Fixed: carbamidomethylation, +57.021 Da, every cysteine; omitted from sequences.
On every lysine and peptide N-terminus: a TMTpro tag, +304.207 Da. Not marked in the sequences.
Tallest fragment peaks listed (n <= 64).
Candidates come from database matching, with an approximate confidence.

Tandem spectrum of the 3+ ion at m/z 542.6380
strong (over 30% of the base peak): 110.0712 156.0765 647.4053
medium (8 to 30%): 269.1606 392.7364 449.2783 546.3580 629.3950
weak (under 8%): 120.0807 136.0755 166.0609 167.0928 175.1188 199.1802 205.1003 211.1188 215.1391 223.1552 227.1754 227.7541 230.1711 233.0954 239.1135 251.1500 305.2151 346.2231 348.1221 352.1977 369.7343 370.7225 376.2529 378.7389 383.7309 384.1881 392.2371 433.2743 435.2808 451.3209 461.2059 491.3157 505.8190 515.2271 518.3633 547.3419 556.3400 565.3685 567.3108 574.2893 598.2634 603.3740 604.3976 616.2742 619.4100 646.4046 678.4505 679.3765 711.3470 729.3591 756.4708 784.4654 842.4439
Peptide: AGLTHIITMDLH, probability 50%; else AGLTHLITMDLH, probability 50%
Leucine and isoleucine cannot be told apart here.
Neutral mass: 1624.892 Da
Labelled peaks under the best match:
imm. H	110.0712
y1	156.0765
II-28 internal	199.1802
TM-28 internal	205.1003
TH-28 internal	211.1188
LT internal	215.1391
II internal	227.1754
TM internal	233.0954
TH internal	239.1135
y2-18	251.1500
y2	269.1606
cleaved tag	305.2151
TMD internal	348.1221
LTH internal	352.1977
b1	376.2529
b5-18^2	383.7309
y3	384.1881
b5^2	392.7364
b2	433.2743
b6^2	449.2783
ITMD internal	461.2059
b7^2	505.8190
y4	515.2271
a3	518.3633
b3	546.3580
b8-18^2	547.3419
b8^2	556.3400
y5-18	598.2634
y5	616.2742
a4	619.4100
b4-18	629.3950
b4	647.4053
b10^2	679.3765
y6-18	711.3470
y6	729.3591
a5	756.4708
b5	784.4654
y7	842.4439

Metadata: Origin (species): Homo sapiens. Sample details: material: cells. The proteins were cleaved with trypsin. Fragmentation method: HCD.